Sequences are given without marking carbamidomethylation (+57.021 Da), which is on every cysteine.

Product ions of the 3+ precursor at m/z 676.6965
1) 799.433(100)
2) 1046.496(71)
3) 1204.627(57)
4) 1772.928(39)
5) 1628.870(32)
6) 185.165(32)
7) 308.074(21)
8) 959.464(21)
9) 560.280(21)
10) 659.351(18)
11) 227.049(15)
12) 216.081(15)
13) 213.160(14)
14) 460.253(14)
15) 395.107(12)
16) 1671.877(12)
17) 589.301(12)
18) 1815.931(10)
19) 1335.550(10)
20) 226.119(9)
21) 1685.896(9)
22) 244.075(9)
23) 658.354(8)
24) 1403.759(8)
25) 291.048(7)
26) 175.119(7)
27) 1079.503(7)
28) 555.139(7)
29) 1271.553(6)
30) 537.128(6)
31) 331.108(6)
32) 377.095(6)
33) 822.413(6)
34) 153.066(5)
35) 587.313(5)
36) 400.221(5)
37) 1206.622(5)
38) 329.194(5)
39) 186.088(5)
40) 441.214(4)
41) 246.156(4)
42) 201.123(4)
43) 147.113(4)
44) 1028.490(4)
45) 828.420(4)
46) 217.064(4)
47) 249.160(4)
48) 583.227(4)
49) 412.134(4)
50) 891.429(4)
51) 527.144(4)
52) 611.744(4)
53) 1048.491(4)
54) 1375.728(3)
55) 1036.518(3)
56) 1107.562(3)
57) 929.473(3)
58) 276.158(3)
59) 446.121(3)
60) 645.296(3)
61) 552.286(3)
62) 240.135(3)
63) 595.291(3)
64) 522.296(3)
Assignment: LVSGSLKVGEGVQANVDEAR
Confidence: 85%
Other contenders: none of these, probability 15%
Modifications: none | Formula: C85H146N26O31 | Calculated monoisotopic mass: 2027.0647 Da | Precursor mass error: +1.4 ppm | Bond coverage: 5 of 19 | Protein match: Alanine--tRNA ligase (alaS, A0A7H8UDQ4) | Location: 537-556 | Protein's organism: Enterobacter cloacae | Neutral mass: 2027.068 Da
Fragment matches:
y1: 175.119
a2: 185.165
b2: 213.160
y2: 246.156
y5: 589.301
y16: 1671.877
y18: 1815.931

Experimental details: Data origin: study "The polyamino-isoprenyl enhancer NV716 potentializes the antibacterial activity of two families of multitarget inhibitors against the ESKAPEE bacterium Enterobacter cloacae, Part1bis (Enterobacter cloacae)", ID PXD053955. Sample origin: Enterobacter cloacae. Conditions of this sample: strain: ATCC 23355; material: cell lysate; extract: streptavidin enrichment of click-labelled proteins. Protein cleavage by trypsin. Spectrometer: Q Exactive Plus. The peak lists were processed by MaxQuant, which moves fragments of known charge to their 1+ m/z.